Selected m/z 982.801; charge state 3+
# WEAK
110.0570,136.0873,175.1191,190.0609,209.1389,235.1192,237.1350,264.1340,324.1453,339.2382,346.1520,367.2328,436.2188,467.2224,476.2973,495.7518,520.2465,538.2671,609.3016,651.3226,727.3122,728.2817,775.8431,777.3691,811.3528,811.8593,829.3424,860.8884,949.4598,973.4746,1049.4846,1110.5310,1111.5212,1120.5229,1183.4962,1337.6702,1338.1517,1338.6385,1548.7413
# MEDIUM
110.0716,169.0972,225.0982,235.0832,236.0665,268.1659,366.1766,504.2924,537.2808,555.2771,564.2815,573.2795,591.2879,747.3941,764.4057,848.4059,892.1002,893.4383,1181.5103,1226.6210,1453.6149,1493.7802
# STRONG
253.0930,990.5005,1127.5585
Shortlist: {"DHLTAATHWASM(ox)DPAVVHPELNGAAYR": 0.85, "DHLTAATHW(ox)ASMDPAVVHPELNGAAYR": 0.10}
The site of the modification is ambiguous.
Modified residues: oxidation on M12 | Chemical formula: C129H192N38O40S | Bond coverage: 16 of 26 | From protein: C-terminal-binding protein 1 (CTBP1, Q13363) | Residues: 354-380 | Species: Homo sapiens | Order not fixed by the main ion series: D1-H2, T7-D13, G23-Y26
What each peak is (top candidate): 110.0716 = imm. H; 169.0972 = int PA; 175.1191 = y1; 209.1389 = int VH-CO; 225.0982 = a2; 235.0832 = b2-H2O; 235.1192 = int HP; 237.1350 = int VH; 253.0930 = b2; 268.1659 = int PAV; 324.1453 = int HW; 366.1766 = b3; 367.2328 = int PAVV; 467.2224 = b4; 495.7518 = y9++; 504.2924 = int PAVVH; 520.2465 = b5-H2O; 537.2808 = y5; 538.2671 = b5; 555.2771 = y10-H2O++; 564.2815 = y10++; 591.2879 = b6-H2O; 609.3016 = b6; 651.3226 = y6; 727.3122 = b13++; 747.3941 = y14++; 764.4057 = y7; 775.8431 = b14++; 811.3528 = b15++; 811.8593 = b15++ isotope; 860.8884 = b16++; 893.4383 = y8; 973.4746 = y9-NH3; 990.5005 = y9; 1110.5310 = y10-NH3; 1127.5585 = y10; 1226.6210 = y11; 1338.6385 = y25-H2O++; 1453.6149 = b13; 1493.7802 = y14

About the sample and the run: Organism of origin: Homo sapiens. Protease used: trypsin. Fragment ions were generated by HCD.